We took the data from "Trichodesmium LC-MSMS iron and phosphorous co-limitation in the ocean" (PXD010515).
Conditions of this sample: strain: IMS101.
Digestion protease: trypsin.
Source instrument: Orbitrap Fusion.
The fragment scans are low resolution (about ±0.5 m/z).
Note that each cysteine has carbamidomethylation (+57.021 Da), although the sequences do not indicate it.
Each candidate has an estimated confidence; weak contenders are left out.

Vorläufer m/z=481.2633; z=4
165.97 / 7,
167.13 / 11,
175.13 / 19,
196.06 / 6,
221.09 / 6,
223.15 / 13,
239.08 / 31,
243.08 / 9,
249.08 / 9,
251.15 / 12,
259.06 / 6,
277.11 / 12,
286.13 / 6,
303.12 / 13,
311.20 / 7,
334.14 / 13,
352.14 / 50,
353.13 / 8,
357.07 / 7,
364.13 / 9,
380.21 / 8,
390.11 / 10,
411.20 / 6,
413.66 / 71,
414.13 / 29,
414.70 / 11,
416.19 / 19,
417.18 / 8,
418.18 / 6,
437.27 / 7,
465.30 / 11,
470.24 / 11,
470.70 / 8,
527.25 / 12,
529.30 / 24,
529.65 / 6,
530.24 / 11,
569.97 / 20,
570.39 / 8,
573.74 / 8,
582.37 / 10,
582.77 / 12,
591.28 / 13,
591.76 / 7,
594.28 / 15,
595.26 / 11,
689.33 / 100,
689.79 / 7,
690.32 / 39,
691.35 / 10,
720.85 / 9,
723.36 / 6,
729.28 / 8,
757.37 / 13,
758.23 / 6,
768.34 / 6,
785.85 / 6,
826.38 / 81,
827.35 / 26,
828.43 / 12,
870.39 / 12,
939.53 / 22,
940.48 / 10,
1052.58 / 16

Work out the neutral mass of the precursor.
It comes to 1921.024 Da, via (m/z − 1.00728) × 4.

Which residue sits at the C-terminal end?
Arginine (R)

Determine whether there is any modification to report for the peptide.
No reportable modification.

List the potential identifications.
LTHLEFELLHCLLQR
Confidence in the match: 0.99
Alternatives: none close

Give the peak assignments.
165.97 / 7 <?>,
167.13 / 11 <?>,
175.13 / 19 <y1>,
196.06 / 6 <?>,
221.09 / 6 <?>,
223.15 / 13 <?>,
239.08 / 31 <?>,
243.08 / 9 <?>,
249.08 / 9 <?>,
251.15 / 12 <?>,
259.06 / 6 <?>,
277.11 / 12 <?>,
286.13 / 6 <y2-NH3>,
303.12 / 13 <y2>,
311.20 / 7 <?>,
334.14 / 13 <b3-H2O>,
352.14 / 50 <b3>,
353.13 / 8 <b3 isotope>,
357.07 / 7 <?>,
364.13 / 9 <?>,
380.21 / 8 <?>,
390.11 / 10 <?>,
411.20 / 6 <?>,
413.66 / 71 <y6++>,
414.13 / 29 <?>,
414.70 / 11 <?>,
416.19 / 19 <y3>,
417.18 / 8 <?>,
418.18 / 6 <?>,
437.27 / 7 <a4>,
465.30 / 11 <b4>,
470.24 / 11 <y7++>,
470.70 / 8 <?>,
527.25 / 12 <y8++>,
529.30 / 24 <y4>,
529.65 / 6 <?>,
530.24 / 11 <?>,
569.97 / 20 <y13+++>,
570.39 / 8 <?>,
573.74 / 8 <?>,
582.37 / 10 <y9-H2O++>,
582.77 / 12 <?>,
591.28 / 13 <y9++>,
591.76 / 7 <?>,
594.28 / 15 <b5>,
595.26 / 11 <?>,
689.33 / 100 <y5>,
689.79 / 7 <?>,
690.32 / 39 <?>,
691.35 / 10 <?>,
720.85 / 9 <?>,
723.36 / 6 <b6-H2O>,
729.28 / 8 <y11++>,
757.37 / 13 <?>,
758.23 / 6 <?>,
768.34 / 6 <?>,
785.85 / 6 <y12++>,
826.38 / 81 <y6>,
827.35 / 26 <y6 isotope>,
828.43 / 12 <?>,
870.39 / 12 <b7>,
939.53 / 22 <y7>,
940.48 / 10 <y7 isotope>,
1052.58 / 16 <y8>

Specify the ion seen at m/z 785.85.
The ion y12++ accounts for m/z 785.85: the last 12 residues (LEFELLHCLLQR), charge 2+.

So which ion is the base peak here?
Peak at m/z 689.33, assigned y5: the last 5 residues (CLLQR), charge 1+.

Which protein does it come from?
DNA-binding dual master transcriptional regulator RpaA (Tery_4937, Q10V72), residues 158 to 172.